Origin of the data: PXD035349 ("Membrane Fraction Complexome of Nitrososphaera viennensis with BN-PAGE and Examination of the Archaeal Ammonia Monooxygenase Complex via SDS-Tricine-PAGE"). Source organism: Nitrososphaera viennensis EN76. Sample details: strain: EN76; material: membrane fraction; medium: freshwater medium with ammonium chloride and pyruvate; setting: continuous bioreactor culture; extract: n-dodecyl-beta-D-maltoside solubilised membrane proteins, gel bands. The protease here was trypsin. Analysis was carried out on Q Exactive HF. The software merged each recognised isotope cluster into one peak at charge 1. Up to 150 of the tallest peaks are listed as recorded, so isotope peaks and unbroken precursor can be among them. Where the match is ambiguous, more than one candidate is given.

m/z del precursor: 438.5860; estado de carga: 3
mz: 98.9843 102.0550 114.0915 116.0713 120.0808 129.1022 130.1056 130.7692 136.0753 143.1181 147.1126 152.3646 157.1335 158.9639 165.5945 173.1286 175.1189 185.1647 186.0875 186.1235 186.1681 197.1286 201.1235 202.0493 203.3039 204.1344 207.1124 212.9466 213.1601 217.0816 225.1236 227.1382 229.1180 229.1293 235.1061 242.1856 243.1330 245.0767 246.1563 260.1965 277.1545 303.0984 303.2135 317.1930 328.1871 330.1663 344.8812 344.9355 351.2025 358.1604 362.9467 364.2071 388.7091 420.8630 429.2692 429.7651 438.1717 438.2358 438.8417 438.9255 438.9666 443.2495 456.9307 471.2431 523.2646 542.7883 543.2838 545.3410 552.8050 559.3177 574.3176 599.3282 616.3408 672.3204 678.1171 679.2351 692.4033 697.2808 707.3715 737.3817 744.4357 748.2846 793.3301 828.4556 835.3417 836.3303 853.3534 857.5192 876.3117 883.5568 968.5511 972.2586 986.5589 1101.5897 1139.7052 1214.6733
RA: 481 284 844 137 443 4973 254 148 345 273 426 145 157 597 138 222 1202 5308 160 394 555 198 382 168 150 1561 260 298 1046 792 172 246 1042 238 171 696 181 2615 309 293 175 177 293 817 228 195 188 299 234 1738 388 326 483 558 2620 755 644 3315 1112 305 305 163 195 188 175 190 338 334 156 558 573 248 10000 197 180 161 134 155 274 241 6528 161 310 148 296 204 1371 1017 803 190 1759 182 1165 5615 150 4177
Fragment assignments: y1 (175.1189) | y2 (246.1563) | y3 (317.1930) | y5 (559.3177) | y6 (616.3408) | y7 (744.4357) | y8 (857.5192) | y9 (986.5589) | y10 (1101.5897) | y11 (1214.6733) | b2 (213.1601) | b3 (328.1871) | y2-17 (229.1293) | y7-17^2 (364.2071) | y9-18 (968.5511) | y10-17^2 (542.7883) | y11-17^2 (599.3282) | a2 (185.1647) | int. KG (186.1235) | int. LD-28 (201.1235) | int. DE-28 (217.0816) | int. EL-18 (225.1236) | int. LD (229.1180) | int. LK (242.1856) | int. EL (243.1330) | int. DE (245.0767) | int. LDE (358.1604) | int. LDEL (471.2431) | immonium E (102.0550) | a2 M+1 (186.1681)
Likeliest peptide: VLDELKGEIAAR
Match confidence: 0.99
Chemical formula: C57H100N16O19
Calculated mass: 1312.7351 Da
Error: +0.8 ppm
Intensity explained: 61%
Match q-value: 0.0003
Measured neutral mass: 1312.736 Da
Order not shown by the fragments: E8-I9